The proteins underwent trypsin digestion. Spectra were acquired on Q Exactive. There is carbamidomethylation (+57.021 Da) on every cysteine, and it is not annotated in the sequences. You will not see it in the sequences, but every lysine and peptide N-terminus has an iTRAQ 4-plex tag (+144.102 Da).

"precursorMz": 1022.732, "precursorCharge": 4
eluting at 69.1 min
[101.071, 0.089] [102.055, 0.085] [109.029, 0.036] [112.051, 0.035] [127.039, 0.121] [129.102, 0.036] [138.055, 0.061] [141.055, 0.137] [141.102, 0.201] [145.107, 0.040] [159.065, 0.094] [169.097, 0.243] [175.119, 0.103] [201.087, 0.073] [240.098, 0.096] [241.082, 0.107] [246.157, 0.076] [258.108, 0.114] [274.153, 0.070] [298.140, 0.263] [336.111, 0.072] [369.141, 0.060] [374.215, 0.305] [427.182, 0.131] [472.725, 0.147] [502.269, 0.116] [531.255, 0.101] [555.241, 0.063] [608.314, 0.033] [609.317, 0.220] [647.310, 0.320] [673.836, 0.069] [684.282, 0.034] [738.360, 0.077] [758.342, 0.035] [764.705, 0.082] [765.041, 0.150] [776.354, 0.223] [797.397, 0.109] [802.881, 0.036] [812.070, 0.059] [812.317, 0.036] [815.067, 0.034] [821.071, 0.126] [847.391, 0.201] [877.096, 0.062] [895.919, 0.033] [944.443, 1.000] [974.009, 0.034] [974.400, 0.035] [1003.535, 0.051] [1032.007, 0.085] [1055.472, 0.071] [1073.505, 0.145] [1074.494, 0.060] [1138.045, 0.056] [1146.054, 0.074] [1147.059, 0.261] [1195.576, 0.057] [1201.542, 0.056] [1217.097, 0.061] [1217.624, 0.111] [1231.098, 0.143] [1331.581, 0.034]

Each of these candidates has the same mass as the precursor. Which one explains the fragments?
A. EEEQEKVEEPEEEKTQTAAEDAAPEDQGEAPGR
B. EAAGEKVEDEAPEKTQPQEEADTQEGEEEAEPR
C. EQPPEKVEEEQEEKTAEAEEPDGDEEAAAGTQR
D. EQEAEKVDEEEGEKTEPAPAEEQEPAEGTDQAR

D. Matched b and y fragment ions: 3 for A, 5 for B, 3 for C and 27 for D.

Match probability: 0.99
Ions assigned:
101.071	immonium Q
102.055	immonium E
141.102	int PA-CO
169.097	int PA
175.119	y1
201.087	int EA
240.098	int QE-H2O
246.157	y2
258.108	int QE
274.153	b1
298.140	int EPA
374.215	y3
427.182	int PAEE
472.725	y9(2+)
502.269	b6(2+)
531.255	b3
555.241	int PAEEQ
609.317	b8(2+)
647.310	y6
673.836	b9(2+)
684.282	int PAEEQE
738.360	b10(2+)
758.342	y7-H2O
765.041	b16(3+)
776.354	y7
797.397	b17(3+)
802.881	b11(2+)
821.071	b18(3+)
847.391	y8
877.096	b20(3+)
895.919	b13(2+)
944.443	y9
1003.535	b6
1032.007	b14(2+)
1055.472	y10-H2O
1138.045	b16-H2O(2+)
1147.059	b16(2+)
1195.576	b17(2+)
1201.542	y11
1217.624	b8
1231.098	b18(2+)